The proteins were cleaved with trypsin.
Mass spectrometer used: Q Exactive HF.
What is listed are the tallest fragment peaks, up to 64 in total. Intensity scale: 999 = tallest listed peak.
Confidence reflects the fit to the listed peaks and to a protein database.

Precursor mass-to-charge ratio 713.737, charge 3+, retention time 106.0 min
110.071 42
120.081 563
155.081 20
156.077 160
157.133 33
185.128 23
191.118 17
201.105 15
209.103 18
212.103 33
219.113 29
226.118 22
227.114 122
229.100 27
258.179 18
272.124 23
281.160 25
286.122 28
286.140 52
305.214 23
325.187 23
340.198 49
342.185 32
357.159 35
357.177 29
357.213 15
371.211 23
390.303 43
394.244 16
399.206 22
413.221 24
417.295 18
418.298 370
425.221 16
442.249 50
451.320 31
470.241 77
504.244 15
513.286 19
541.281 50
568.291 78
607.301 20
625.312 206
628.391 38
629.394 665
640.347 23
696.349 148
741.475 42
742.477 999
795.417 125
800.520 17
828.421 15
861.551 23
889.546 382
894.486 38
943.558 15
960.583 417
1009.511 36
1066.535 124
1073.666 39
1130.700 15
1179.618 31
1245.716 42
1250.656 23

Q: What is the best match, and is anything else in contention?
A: (tmtpro)-IPNIFAIGDVVAGPMLAH
Estimated confidence: very high

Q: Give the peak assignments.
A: [(110.071, "H immonium"), (120.081, "F immonium"), (155.081, "internal GP"), (156.077, "y1"), (157.133, "internal AI-CO"), (185.128, "internal AI"), (191.118, "internal FA-CO"), (201.105, "internal PM-CO"), (209.103, "y2-H2O"), (212.103, "internal PN"), (219.113, "internal FA"), (226.118, "internal AGP"), (227.114, "y2"), (229.100, "internal PM"), (272.124, "internal GDV"), (286.122, "internal GPM"), (286.140, "internal IGD"), (305.214, "intact tag"), (325.187, "internal PNI"), (340.198, "y3"), (342.185, "internal PML"), (357.159, "internal AGPM"), (357.177, "internal AIGD"), (390.303, "a1"), (399.206, "internal GPML"), (413.221, "internal PMLA"), (418.298, "b1"), (568.291, "y5"), (625.312, "y6"), (629.394, "b3"), (696.349, "y7"), (742.477, "b4"), (795.417, "y8"), (861.551, "a5"), (889.546, "b5"), (894.486, "y9"), (943.558, "b6-NH3"), (960.583, "b6"), (1009.511, "y10"), (1066.535, "y11"), (1073.666, "b7"), (1179.618, "y12"), (1245.716, "b9"), (1250.656, "y13")]

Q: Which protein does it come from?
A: Dihydrolipoyl dehydrogenase, mitochondrial (Dld, Q6P6R2), residues 347 to 364.

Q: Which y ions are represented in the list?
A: y1, y2, y3, y5, y6, y7, y8, y9, y10, y11, y12 and y13.

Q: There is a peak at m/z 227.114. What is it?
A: m/z 227.114: y2, the last 2 residues (AH), charge 1+.

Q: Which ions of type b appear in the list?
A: b1, b3, b4, b5, b6, b7 and b9.